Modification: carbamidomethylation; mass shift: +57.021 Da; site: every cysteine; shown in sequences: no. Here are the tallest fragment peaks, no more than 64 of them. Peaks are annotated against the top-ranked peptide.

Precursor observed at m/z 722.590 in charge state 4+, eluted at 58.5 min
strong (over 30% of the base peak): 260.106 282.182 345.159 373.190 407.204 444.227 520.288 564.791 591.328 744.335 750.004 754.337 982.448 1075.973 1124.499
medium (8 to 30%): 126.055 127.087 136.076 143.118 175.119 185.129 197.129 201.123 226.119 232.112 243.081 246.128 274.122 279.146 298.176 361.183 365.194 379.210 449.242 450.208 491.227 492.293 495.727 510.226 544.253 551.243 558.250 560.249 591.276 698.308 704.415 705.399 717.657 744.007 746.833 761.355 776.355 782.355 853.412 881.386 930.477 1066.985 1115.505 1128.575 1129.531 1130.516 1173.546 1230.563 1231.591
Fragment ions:
- imm Y, 136.076
- y1, 175.119
- a2, 232.112
- b2, 260.106
- internal-CLA, 345.159
- y3, 361.183
- b3, 373.190
- b4, 444.227
- y5, 591.276
- y18+++, 717.657
- y19+++, 750.004
- y6, 754.337
- y20+++, 782.355
- y7, 853.412
- y8, 982.448
- y18++, 1075.973
- y19-H2O++, 1115.505
- y19++, 1124.499
- y10, 1230.563
What it could be:
  VCLAVPPPDTHGFEHTFEVYTEGER - firm, 99%
PTMs: only the fixed ones; Elemental formula: C129H187N33O41S; Theoretical neutral mass: 2886.3283 Da; Matched intensity: 40%; Organism: Homo sapiens; Neutral mass: 2886.331 Da

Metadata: The sample was taken from Homo sapiens. Experimental condition: clinical group: histologically normal; time: adult; material: monocytes; extract: basic reversed-phase peptide fractionation; method: basic reversed-phase fractionation, LTQ Orbitrap Elite; fraction: 14. Fragmentation mode: HCD.